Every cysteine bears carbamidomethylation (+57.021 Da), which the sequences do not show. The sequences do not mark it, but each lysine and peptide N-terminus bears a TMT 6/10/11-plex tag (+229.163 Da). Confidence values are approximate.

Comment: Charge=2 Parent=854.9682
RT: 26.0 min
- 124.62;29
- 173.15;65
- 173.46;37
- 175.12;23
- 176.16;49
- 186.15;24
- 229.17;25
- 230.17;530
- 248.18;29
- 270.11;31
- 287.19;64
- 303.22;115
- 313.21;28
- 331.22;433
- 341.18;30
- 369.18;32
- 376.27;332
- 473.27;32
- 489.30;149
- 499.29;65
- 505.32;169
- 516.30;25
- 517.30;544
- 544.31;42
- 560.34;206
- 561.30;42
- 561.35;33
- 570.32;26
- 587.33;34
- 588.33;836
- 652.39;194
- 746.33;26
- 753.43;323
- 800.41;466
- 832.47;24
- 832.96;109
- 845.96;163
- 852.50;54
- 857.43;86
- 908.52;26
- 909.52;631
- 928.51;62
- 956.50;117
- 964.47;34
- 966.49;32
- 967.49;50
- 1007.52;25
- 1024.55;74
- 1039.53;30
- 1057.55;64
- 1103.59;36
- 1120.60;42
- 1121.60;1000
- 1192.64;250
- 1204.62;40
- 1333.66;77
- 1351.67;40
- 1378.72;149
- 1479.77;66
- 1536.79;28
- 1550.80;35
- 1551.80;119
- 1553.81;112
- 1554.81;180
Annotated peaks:
y1 376.27
y2 505.32
y3 652.39
y4 753.43
y5 852.50
y6 909.52
y7 1024.55
y8 1121.60
y8 2+ 561.30
y9 1192.64
y10 1378.72
b1 331.22
b2 517.30
b3 588.33
b5 800.41
b6 857.43
b7 956.50
b8 1057.55
b9 1204.62
b10 1333.66
y7-NH3 1007.52
y8-H2O 1103.59
b2-H2O 499.29
b3-H2O 570.32
b8-H2O 1039.53
a1 303.22
a2 489.30
a3 560.34
a7 928.51
precursor-H2O 2+ 845.96
int. PDG 270.11
int. PDGV 369.18
whole tag 230.17
Peptide: TWAPDGVTFEK, 0.99
Theoretical neutral mass: 1707.9238 Da; Mass error: -1.1 ppm; Order taken from the database: none

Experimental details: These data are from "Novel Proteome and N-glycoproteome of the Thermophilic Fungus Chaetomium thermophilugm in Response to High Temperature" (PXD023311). The origin of the sample is Thermochaetoides thermophila. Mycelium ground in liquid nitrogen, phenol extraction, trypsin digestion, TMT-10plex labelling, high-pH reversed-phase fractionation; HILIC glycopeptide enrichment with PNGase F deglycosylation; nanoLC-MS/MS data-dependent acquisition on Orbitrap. Recorded for this sample: strain: CGMCC 3.17990; material: mycelium; medium: CCM medium; time: 3 days growth; temperature: 30, 50 and 55 °C mixed in one TMT set; fraction: 3. Proteins were cut into peptides with trypsin. Setup: Q Exactive Plus, HCD.